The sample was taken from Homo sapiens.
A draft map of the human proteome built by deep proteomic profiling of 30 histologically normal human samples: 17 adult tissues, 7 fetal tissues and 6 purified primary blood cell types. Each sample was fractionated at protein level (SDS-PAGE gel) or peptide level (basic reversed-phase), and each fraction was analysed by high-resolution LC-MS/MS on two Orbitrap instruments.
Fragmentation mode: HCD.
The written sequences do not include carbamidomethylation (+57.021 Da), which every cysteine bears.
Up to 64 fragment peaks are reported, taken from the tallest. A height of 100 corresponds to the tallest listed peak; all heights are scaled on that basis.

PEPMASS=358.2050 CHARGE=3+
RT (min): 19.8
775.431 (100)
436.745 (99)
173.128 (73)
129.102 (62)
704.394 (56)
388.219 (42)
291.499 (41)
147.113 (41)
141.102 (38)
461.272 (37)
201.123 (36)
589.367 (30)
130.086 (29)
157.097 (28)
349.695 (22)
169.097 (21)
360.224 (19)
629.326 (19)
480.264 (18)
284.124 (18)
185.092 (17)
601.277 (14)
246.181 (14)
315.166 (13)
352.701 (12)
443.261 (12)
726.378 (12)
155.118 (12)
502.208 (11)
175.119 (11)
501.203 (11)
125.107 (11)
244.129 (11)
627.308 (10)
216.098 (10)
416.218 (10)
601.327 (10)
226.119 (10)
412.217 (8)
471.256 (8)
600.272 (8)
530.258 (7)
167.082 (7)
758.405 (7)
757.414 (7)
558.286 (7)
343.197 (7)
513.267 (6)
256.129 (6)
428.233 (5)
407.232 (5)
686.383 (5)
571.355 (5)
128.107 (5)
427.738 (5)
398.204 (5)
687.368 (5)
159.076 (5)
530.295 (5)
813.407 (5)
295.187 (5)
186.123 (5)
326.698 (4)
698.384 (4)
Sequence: LSPADKTNVK
ID confidence: 0.99
Runners-up: none in contention
PTMs: none
Elemental formula: C46H81N13O16
Theoretical neutral mass: 1071.5924 Da
Precursor mass error: +0.7 ppm
Backbone bonds with an ion: 9 of 9
From protein: Hemoglobin subunit alpha (HBA1, P69905)
Location: 3-12
Organism: Homo sapiens
Fragment ions:
775.431 (100) = y7
436.745 (99) = y8(2+)
173.128 (73) = a2
129.102 (62) = y1-H2O
704.394 (56) = y6
388.219 (42) = y7(2+)
291.499 (41) = y8(3+)
147.113 (41) = y1
141.102 (38) = PA-CO internal
461.272 (37) = y4
201.123 (36) = b2
589.367 (30) = y5
130.086 (29) = y1-NH3
157.097 (28) = SP-CO internal
349.695 (22) = none
169.097 (21) = PA internal
360.224 (19) = y3
629.326 (19) = none
480.264 (18) = y9(2+)
284.124 (18) = PAD internal
185.092 (17) = SP internal
601.277 (14) = none
246.181 (14) = y2
315.166 (13) = ADK internal
352.701 (12) = y6(2+)
443.261 (12) = y4-H2O
726.378 (12) = none
155.118 (12) = none
502.208 (11) = none
175.119 (11) = none
501.203 (11) = none
125.107 (11) = none
244.129 (11) = DK internal
627.308 (10) = PADKTN internal
216.098 (10) = TN internal
416.218 (10) = none
601.327 (10) = none
226.119 (10) = none
412.217 (8) = PADK internal
471.256 (8) = y9-H2O(2+)
600.272 (8) = none
530.258 (7) = none
167.082 (7) = SP-H2O internal
758.405 (7) = y7-NH3
757.414 (7) = y7-H2O
558.286 (7) = none
343.197 (7) = y3-NH3
513.267 (6) = PADKT internal
256.129 (6) = SPA internal
428.233 (5) = y8-NH3(2+)
407.232 (5) = none
686.383 (5) = y6-H2O
571.355 (5) = y5-H2O
128.107 (5) = none
427.738 (5) = y8-H2O(2+)
398.204 (5) = none
687.368 (5) = y6-NH3
159.076 (5) = none
530.295 (5) = none
813.407 (5) = none
295.187 (5) = y5(2+)
186.123 (5) = none
326.698 (4) = none
698.384 (4) = none